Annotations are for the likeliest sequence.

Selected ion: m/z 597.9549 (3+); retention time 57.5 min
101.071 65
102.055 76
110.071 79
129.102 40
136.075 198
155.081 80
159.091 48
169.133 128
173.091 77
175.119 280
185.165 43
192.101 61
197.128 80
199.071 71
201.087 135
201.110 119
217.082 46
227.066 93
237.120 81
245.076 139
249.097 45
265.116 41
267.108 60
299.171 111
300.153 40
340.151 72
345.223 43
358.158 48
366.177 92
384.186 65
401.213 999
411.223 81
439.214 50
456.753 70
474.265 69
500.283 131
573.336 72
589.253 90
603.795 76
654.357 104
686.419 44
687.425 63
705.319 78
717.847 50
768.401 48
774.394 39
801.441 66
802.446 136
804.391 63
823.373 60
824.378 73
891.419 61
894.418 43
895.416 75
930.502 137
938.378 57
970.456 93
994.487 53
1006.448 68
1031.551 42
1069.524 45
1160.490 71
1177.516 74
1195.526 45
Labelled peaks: 102.055 a1; 110.071 Imm-H; 155.081 int. GP; 169.133 int. PV-CO; 175.119 y1; 197.128 int. PV; 201.110 y3++; 217.082 a2; 227.066 b2-H2O; 245.076 b2; 249.097 int. EH-H2O; 267.108 int. EH; 299.171 y5++; 340.151 b3-H2O; 358.158 b3; 366.177 int. VEH; 384.186 y3-NH3; 401.213 y3; 439.214 b4-H2O; 500.283 y4; 589.253 b11-H2O++; 603.795 y11++; 654.357 y6; 705.319 b6-H2O; 717.847 y13++; 768.401 y7; 774.394 y14++; 804.391 b7-H2O; 891.419 b8-H2O; 970.456 y9; 1006.448 b9-H2O; 1069.524 y10; 1177.516 b11-H2O; 1195.526 b11
Putative IDs:
1) EDLVEHVSDNGPVPER - near certain, 99%
Modified residues: none
Monoisotopic mass: 1790.8435 Da
Mass error: -0.4 ppm
Backbone bonds with an ion: 11 of 15
Protein: SAP domain-containing protein (AXG93_4363s1020, A0A176W2N2)
Residues: 208-223
Measured neutral mass: 1790.843 Da
Residues the ladder does not order: E1-D2, V4-E5, S8-D9, P14-E15

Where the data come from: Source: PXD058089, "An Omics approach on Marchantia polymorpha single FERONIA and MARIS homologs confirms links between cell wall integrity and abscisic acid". Species of origin: Marchantia polymorpha. Sample details: run type: fraction series; material: thallus with rhizoids; pooled conditions: Tak-1, Tak-2, Mpfer-1, Mpmri-1; extract: strong cation exchange fractionation; fraction: SCX fraction 6. Proteolytic enzyme: trypsin. These are HCD spectra acquired on Q Exactive Plus.